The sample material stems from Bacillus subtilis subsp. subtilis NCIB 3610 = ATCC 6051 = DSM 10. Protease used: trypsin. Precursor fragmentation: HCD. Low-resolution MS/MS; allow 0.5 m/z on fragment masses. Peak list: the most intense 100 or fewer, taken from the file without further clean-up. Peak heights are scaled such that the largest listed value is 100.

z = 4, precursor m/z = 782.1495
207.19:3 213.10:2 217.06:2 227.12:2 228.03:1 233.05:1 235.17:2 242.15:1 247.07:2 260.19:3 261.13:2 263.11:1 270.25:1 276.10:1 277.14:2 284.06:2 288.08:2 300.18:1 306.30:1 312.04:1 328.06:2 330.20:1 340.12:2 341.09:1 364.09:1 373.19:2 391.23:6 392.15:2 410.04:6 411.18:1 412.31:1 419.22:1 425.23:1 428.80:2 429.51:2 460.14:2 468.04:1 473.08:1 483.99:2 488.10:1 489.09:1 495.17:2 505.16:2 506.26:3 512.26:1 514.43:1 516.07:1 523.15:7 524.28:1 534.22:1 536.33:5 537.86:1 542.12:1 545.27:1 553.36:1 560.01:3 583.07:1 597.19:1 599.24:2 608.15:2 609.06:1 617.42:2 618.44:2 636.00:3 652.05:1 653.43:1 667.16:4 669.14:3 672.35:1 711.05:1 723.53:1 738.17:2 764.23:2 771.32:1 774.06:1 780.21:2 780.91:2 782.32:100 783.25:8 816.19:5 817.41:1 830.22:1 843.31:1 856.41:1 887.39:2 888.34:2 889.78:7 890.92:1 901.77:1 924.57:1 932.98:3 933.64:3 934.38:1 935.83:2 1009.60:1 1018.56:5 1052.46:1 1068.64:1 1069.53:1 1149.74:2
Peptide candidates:
* VIDTLGEDFTGLSFANLVDFDALFGHRR - 99%
PTMs: none
Calculated mass: 3124.5618 Da
Matched intensity: 10%
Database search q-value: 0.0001
From protein: Phosphopentomutase (drm, P46353)
Protein positions: 268-295
Organism: Bacillus subtilis
Observed mass: 3124.569 Da
Peak assignments: 213.10 is b2, 328.06 is b3, 428.80 is y7++, 560.01 is y9++, 599.24 is b6, 672.35 is y5, 816.19 is y14++, 856.41 is y7, 889.78 is y15++, 932.98 is y16++, 1068.64 is y19++